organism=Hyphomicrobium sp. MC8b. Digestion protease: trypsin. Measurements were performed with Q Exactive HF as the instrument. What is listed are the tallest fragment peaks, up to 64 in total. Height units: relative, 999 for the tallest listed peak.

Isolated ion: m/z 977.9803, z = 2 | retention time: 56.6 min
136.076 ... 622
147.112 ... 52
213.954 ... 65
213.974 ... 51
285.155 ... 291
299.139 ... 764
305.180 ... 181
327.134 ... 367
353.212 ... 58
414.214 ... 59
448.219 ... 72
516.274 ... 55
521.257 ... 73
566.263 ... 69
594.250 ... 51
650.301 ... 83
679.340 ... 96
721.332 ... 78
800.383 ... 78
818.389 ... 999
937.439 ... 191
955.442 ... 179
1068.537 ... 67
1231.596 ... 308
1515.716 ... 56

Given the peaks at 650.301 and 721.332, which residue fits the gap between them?
The peaks are 71.031 apart, matching alanine (A) with residue mass 71.037.

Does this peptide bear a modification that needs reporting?
Yes, it bears deamidation on N14.

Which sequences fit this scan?
YYLNGIYLHPAETN[+0.9840]GTK
Estimated confidence: 98%

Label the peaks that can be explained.
- 818.389: y8
- 299.139: a2
- 136.076: imm Y
- 327.134: b2
- 1231.596: y11
- 285.155: int(LNG)
- 937.439: y9-H2O
- 305.180: y3
- 955.442: y9
- 650.301: y6
- 721.332: y7
- 800.383: y8-H2O
- 521.257: y5
- 448.219: int(YLNG)
- 1068.537: y10
- 414.214: int(YLH)
- 1515.716: y14
- 147.112: y1
- 594.250: b5-NH3

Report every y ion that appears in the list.
y1, y3, y5, y6, y7, y8, y9, y10, y11 and y14.

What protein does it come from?
Beta sliding clamp (SAMN04488557_0021, A0A1I7MTF9, Hyphomicrobium facile), residues 154 to 170.